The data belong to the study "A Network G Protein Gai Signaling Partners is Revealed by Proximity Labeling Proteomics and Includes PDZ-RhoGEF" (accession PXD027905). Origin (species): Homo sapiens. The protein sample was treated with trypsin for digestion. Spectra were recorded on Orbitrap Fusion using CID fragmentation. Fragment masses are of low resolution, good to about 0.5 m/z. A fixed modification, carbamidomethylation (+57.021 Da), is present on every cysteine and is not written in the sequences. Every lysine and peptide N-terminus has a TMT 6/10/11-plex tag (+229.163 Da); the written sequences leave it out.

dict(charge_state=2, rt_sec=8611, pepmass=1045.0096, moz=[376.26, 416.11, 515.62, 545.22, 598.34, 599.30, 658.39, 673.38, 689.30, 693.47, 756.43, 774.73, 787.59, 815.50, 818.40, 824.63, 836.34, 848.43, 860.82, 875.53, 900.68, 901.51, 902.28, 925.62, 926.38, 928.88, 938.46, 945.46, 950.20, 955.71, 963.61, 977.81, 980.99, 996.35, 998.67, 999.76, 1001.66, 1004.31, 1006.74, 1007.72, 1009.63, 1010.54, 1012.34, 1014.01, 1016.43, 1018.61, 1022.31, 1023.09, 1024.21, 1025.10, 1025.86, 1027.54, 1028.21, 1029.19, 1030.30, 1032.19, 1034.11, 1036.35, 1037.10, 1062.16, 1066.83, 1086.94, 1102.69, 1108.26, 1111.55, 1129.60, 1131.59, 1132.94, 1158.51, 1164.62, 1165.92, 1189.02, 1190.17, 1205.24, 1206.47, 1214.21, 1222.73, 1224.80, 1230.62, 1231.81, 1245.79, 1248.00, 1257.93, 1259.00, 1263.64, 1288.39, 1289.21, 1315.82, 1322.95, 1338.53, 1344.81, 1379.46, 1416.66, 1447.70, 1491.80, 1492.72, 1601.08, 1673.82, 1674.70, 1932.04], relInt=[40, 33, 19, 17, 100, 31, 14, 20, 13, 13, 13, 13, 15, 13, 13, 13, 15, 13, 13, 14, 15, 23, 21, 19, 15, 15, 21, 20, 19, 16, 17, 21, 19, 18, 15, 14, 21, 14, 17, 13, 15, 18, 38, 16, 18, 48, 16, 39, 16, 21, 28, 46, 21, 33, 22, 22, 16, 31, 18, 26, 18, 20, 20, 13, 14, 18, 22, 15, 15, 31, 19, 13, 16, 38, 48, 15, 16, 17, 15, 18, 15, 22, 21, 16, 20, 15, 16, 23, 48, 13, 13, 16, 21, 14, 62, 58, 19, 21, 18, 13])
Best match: ADEQTTCEVLDYFLR, very high, 99%
Error: +0.5 ppm
Bond coverage: 8 of 14
Protein's organism: Homo sapiens
Measured neutral mass: 2088.005 Da
Stretches of unproven order: A1-D2, C7-E8, L10-D11, Y12-R15
Assigned peaks: 416.11 = b2, 545.22 = b3, 598.34 = y4, 599.30 = y4 13C, 658.39 = y10++, 673.38 = b4, 756.43 = b5-H2O, 875.53 = b6, 925.62 = y7, 1018.61 = b7-NH3, 1036.35 = p-H2O++, 1164.62 = b8, 1245.79 = b9-H2O, 1263.64 = b9, 1315.82 = y10, 1416.66 = y11, 1491.80 = b11, 1492.72 = b11 13C, 1673.82 = y13, 1674.70 = y13 13C